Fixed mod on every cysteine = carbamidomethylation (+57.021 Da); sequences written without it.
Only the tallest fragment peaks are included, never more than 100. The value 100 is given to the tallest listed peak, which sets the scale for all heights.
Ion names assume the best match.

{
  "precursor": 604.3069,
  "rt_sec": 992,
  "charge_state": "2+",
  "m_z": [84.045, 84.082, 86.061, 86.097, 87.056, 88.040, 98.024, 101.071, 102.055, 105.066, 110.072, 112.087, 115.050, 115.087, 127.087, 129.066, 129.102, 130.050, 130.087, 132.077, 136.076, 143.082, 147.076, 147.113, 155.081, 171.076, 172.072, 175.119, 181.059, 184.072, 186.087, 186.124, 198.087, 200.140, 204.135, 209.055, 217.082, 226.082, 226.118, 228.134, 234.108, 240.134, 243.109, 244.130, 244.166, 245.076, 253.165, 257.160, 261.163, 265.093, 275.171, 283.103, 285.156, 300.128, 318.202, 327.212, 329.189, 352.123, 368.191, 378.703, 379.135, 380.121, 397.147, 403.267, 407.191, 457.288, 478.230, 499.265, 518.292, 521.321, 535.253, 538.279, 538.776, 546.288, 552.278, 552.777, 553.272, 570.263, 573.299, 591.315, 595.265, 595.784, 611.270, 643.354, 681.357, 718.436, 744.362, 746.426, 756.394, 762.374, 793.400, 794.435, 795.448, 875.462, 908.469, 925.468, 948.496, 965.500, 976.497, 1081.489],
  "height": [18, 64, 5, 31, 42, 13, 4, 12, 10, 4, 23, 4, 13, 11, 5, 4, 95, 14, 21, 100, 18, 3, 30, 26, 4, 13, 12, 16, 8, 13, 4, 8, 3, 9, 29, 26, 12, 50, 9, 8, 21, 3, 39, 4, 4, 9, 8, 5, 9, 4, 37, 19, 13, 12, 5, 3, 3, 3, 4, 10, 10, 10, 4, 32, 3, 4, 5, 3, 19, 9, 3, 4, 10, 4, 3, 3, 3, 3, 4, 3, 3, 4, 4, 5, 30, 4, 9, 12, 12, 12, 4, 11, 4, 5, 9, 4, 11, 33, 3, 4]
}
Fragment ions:
147.113 y1+
204.135 y2+
275.171 y3+
403.267 y4+
518.292 y5+
681.357 y6+
794.435 y7+
908.469 y8+
965.500 y9+
243.109 b2+
300.128 b3+
129.102 y1-H2O+
130.087 y1-NH3+
186.124 y2-H2O+
257.160 y3-H2O+
948.496 y9-NH3+
538.279 y10-H2O++
538.776 y10-NH3++
226.082 b2-NH3+
283.103 b3-NH3+
397.147 b4-NH3+
87.056 a1+
595.784 p-NH3++
285.156 GNL internal
407.191 YDK internal
478.230 YDKA internal
84.045 Q-NH3 immonium
84.082 K-NH3 immonium
86.097 L/I immonium
88.040 D immonium
101.071 Q immonium
136.076 Y immonium
Candidate: NQGNLYDKAGK, 99%
Precursor mass error: -0.0 ppm
Intensity explained: 55%
Protein: Dolichyl-diphosphooligosaccharide--protein glycosyltransferase subunit STT3B (STT3B, Q8TCJ2)
Order taken from the database: N1-Q2

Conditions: The material is from Homo sapiens. The sample: material: lung tissue; clinical group: lung squamous cell carcinoma tumor; method: label-free LC-MS/MS, Q Exactive, basic reversed-phase fractionation; fraction: bRPLC fraction 12. Proteins were proteolysed with trypsin. Fragmentation used: HCD.